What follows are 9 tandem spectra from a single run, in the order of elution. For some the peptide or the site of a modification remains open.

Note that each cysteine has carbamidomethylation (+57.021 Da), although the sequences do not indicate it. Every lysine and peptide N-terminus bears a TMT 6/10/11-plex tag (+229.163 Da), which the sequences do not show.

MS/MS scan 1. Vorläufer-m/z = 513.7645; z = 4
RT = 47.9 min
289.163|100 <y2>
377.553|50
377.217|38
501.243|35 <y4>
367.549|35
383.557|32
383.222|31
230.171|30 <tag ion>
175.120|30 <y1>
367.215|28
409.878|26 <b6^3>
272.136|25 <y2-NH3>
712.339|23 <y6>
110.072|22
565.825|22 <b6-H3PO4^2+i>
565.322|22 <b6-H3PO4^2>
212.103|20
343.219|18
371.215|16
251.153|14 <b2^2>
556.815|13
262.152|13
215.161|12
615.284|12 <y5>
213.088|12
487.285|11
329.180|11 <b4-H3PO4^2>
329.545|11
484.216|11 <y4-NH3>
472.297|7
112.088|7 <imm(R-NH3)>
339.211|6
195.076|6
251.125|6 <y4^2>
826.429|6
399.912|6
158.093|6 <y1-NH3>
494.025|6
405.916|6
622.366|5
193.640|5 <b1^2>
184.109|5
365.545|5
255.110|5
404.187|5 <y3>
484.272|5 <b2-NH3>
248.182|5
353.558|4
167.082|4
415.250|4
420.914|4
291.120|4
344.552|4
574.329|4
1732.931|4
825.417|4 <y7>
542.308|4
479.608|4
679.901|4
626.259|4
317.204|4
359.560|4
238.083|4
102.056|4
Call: RDSS[Phospho]KDLPNPDNR
Probability correct: 0.60
Lower-ranked matches: RDS[Phospho]SKDLPNPDNR (prob. 0.40)
Protein's organism: Mus musculus
Precursor neutral mass: 2051.029 Da

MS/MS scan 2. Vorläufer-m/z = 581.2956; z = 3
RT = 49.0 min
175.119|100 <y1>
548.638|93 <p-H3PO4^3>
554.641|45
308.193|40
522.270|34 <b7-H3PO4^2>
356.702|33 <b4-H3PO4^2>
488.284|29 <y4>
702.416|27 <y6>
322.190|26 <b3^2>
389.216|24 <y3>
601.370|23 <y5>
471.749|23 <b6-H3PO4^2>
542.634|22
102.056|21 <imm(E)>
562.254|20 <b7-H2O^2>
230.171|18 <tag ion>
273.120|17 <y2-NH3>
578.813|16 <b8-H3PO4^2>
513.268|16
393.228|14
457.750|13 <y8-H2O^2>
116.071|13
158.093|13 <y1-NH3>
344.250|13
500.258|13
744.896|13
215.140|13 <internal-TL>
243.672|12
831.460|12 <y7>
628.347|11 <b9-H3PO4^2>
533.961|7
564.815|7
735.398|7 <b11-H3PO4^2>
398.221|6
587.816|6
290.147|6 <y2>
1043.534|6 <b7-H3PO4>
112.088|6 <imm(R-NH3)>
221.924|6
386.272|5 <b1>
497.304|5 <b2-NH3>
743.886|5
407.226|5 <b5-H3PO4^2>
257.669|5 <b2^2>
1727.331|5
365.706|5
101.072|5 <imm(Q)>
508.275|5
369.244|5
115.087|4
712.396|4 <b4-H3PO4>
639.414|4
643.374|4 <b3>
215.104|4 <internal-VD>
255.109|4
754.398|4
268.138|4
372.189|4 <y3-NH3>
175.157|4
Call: RQES[Phospho]TETLVVDR
Probability correct: 0.70
Lower-ranked matches: RQEST[Phospho]ETLVVDR (prob. 0.30)
Protein's organism: Mus musculus
Precursor neutral mass: 1740.865 Da

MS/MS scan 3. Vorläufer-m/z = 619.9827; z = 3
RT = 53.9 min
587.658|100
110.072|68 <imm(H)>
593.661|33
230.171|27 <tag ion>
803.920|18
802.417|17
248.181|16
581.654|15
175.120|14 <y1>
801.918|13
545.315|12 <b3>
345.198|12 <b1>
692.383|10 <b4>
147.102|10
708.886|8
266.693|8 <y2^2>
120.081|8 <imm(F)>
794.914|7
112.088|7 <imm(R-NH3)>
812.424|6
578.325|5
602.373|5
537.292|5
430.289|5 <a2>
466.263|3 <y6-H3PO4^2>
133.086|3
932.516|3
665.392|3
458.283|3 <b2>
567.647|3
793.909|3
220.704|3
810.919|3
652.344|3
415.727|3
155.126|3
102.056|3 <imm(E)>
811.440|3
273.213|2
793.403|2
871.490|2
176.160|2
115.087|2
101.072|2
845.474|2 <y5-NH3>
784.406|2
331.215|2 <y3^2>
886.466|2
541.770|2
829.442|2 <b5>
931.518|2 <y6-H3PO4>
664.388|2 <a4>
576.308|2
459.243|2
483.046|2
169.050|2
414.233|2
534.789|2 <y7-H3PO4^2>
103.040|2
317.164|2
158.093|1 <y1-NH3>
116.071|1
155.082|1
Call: DLSFHS[Phospho]NSEKR
Probability correct: 0.90
Lower-ranked matches: DLSFHSNS[Phospho]EKR (prob. 0.10)
Chemical formula: C71[13C]8H127N20[15N]2O27P
Monoisotopic mass: 1856.9188 Da
Backbone bonds with an ion: 8 of 10
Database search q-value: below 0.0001
Protein's organism: Mus musculus
Precursor neutral mass: 1856.926 Da

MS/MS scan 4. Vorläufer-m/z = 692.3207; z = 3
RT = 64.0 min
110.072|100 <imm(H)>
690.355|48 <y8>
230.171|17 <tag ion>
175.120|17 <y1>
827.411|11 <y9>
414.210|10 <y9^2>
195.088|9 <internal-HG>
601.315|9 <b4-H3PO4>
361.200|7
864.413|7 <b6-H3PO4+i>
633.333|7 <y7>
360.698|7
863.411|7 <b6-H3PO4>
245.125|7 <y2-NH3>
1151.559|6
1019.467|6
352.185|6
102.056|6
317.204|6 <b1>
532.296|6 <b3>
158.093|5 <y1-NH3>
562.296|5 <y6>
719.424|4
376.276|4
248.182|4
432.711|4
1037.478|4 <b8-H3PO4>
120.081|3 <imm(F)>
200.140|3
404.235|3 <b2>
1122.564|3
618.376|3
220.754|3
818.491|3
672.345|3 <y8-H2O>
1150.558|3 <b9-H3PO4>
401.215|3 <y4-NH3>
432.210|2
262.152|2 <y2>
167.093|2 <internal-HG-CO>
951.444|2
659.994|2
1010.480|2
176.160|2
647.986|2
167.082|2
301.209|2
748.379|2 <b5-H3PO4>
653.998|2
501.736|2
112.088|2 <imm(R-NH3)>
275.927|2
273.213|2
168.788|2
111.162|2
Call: SSQS[Phospho]FDSSLHGAGSGVSR
Probability correct: 0.98
Chemical formula: C79[13C]4H133N25[15N]O34P
Monoisotopic mass: 2073.9320 Da
Backbone bonds with an ion: 9 of 17
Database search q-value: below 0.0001
Protein's organism: Mus musculus
Precursor neutral mass: 2073.940 Da

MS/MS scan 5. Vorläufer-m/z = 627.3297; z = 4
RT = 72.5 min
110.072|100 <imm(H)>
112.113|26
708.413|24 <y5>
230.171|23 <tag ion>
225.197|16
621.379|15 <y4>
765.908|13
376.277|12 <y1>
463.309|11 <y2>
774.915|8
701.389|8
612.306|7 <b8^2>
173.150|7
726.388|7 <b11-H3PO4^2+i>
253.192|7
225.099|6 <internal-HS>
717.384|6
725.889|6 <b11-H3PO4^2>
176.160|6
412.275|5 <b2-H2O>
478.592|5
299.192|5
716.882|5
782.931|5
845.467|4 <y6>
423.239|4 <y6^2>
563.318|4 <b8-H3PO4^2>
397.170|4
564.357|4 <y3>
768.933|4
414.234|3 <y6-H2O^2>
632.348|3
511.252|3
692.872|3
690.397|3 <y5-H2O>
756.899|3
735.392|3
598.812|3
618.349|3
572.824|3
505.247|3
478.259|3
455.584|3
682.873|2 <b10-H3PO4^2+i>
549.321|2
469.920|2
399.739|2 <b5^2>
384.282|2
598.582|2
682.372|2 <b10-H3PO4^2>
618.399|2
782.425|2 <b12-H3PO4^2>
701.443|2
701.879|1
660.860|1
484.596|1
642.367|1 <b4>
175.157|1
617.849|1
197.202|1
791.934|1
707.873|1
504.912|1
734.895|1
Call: SLPDRT[Phospho]PFHTSLHSGTSK
Probability correct: 0.50
Lower-ranked matches: S[Phospho]LPDRTPFHTSLHSGTSK (prob. 0.45)
Protein's organism: Mus musculus
Precursor neutral mass: 2505.290 Da

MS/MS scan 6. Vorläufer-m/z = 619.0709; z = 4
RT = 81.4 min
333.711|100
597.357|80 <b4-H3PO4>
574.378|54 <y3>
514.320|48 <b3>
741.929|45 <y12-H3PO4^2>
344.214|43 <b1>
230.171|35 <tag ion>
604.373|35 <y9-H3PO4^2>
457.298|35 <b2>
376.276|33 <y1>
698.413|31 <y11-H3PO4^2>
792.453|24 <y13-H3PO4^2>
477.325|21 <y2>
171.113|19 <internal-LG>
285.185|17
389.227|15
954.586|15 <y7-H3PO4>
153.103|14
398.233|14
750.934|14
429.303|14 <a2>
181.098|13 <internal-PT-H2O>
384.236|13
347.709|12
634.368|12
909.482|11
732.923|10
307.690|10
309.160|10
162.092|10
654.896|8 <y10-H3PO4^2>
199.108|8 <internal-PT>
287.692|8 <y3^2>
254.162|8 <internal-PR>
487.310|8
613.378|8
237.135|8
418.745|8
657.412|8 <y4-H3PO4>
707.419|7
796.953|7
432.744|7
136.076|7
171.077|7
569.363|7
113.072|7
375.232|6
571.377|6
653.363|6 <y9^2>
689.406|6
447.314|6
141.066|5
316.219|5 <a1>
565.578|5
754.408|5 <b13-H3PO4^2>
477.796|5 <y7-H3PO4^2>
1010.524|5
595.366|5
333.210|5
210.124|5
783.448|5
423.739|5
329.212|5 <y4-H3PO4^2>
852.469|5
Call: NLGT[Phospho]PTSSTPRPSIT[Phospho]PTK
Probability correct: 0.98
Chemical formula: C95[13C]8H177N25[15N]2O38P2
Monoisotopic mass: 2472.2432 Da
Backbone bonds with an ion: 7 of 17
Precursor neutral mass: 2472.254 Da

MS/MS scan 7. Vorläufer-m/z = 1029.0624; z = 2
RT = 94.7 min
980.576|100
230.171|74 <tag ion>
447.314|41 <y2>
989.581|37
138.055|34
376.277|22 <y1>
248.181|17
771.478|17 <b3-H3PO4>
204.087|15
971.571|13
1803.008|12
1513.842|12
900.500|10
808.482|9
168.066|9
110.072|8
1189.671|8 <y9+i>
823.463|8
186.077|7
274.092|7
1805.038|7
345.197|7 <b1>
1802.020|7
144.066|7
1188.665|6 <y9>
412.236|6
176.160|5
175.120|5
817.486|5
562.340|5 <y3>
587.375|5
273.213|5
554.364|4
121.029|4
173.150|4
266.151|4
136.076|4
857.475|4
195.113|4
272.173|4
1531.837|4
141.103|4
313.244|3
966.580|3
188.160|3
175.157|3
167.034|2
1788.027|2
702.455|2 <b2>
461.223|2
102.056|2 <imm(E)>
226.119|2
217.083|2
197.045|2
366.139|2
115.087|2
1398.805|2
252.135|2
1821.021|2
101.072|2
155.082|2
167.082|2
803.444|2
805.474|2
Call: DKS[Phospho]PSSLLEDAK
Probability correct: 0.98
Chemical formula: C78[13C]12H153N17[15N]3O31P
Monoisotopic mass: 2056.1062 Da
Backbone bonds with an ion: 6 of 11
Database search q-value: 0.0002
Protein's organism: Mus musculus
Precursor neutral mass: 2056.110 Da

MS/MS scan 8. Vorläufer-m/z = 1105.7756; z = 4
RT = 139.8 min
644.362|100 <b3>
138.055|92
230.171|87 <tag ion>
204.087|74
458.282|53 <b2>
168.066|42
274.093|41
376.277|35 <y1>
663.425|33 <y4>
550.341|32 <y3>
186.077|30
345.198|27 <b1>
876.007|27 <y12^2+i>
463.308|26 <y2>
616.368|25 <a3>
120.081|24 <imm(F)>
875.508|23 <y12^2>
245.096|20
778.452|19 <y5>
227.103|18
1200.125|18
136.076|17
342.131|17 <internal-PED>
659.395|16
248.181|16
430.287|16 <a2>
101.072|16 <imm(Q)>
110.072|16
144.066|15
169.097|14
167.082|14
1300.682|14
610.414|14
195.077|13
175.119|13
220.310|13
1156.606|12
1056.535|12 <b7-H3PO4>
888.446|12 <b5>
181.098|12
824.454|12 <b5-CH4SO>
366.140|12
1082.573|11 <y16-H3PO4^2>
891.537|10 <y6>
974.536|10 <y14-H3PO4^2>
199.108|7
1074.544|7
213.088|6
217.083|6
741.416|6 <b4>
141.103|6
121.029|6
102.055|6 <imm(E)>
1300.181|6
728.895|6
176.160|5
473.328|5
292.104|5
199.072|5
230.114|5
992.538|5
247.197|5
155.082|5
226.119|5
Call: DLWPM[Oxidation]VS[Phospho]PEDTQSLSFSEES[Phospho]PSKETSLDISSK
Probability correct: 0.35
Lower-ranked matches: DLWPM[Oxidation]VSPEDTQSLS[Phospho]FSEES[Phospho]PSKETSLDISSK (prob. 0.15); DLWPM[Oxidation]VSPEDTQS[Phospho]LSFSEES[Phospho]PSKETSLDISSK (prob. 0.15); DLWPM[Oxidation]VSPEDT[Phospho]QSLSFSEES[Phospho]PSKETSLDISSK (prob. 0.10); another sequence or form (prob. 0.25)
Precursor neutral mass: 4419.073 Da

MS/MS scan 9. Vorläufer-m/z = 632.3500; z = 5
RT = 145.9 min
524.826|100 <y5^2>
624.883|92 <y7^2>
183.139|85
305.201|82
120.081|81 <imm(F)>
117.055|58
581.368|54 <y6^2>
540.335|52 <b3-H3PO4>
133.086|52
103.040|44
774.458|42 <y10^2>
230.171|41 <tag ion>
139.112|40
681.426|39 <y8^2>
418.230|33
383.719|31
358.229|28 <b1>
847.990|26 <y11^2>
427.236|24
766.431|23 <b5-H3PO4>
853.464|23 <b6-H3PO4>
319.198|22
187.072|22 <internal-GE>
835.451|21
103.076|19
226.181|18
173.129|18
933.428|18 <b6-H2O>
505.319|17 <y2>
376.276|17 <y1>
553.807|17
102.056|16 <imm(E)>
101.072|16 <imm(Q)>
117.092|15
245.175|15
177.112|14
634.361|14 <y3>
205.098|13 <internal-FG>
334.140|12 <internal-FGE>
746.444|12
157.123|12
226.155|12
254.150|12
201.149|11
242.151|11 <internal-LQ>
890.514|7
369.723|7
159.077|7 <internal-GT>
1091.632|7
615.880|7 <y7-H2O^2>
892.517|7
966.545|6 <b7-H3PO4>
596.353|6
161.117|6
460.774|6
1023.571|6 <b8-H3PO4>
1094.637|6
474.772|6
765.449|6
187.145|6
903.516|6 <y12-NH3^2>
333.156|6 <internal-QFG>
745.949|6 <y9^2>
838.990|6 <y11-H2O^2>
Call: QLS[Phospho]PESLGTLQFGELSLGKEEK
Probability correct: 0.99
Chemical formula: C129[13C]12H233N29[15N]3O46P
Monoisotopic mass: 3156.6928 Da
Backbone bonds with an ion: 11 of 21
Protein's organism: Mus musculus
Precursor neutral mass: 3156.714 Da

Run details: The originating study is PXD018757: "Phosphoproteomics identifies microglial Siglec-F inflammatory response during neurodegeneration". Sampled organism(s): Mus musculus. Phosphoproteomics of mouse models of neurodegeneration (CK-p25, 5XFAD, Tau P301S) in hippocampus and cortex, compared with wild-type or control mice. TMT-multiplexed peptides were enriched for phosphotyrosine, MAPK/CDK substrate motifs or global phosphopeptides. Urea lysis, trypsin digestion, TMT 6/10-plex labelling, pTyr IP plus IMAC, pSer/pThr motif IP, high-pH fractionation, Fe-NTA; nanoLC-MS/MS on Q Exactive Plus/HF-X Orbitrap, HCD. Sample conditions: method: TMT labelled, phosphopeptide enrichment, LC-MS/MS. For digestion, trypsin was used. Ions fragmented via HCD.